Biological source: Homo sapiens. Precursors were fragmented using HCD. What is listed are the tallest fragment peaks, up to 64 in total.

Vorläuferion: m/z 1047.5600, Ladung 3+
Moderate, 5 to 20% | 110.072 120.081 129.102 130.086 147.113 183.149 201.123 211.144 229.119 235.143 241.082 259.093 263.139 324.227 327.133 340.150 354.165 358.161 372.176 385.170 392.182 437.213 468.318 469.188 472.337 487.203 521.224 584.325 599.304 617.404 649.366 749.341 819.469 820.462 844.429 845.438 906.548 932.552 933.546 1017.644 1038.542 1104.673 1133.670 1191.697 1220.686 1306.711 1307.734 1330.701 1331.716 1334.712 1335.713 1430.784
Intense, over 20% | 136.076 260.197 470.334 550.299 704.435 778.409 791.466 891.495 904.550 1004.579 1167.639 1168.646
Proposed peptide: ADIHLVELFYYVEELDSSLISSFPLLK (0.90)
PTMs: none; Molecular formula: C149H226N30O44; Matched intensity: 69%; From protein: Glutathione S-transferase A5 (GSTA5, Q7RTV2); Taxon: Homo sapiens
Ion assignments:
110.072  Imm-H
120.081  Imm-F
129.102  y1-H2O
130.086  y1-NH3
136.076  Imm-Y
147.113  y1
183.149  int. PL-CO
201.123  int. SL
211.144  int. PL
229.119  int. DI
235.143  int. YV-CO
241.082  int. EE-H2O
259.093  int. EE
260.197  y2
263.139  int. YV
324.227  int. PLL
327.133  int. YY
340.150  int. VEE-H2O
354.165  int. EEL-H2O
358.161  int. VEE
372.176  int. EEL
392.182  int. YVE
437.213  b4
470.334  y4
487.203  int. EELD
521.224  int. YVEE
550.299  b5
617.404  y5
649.366  b6
704.435  y6
778.409  b7
791.466  y7
891.495  b8
904.550  y8
1017.644  y9
1104.673  y10
1191.697  y11
1306.711  y12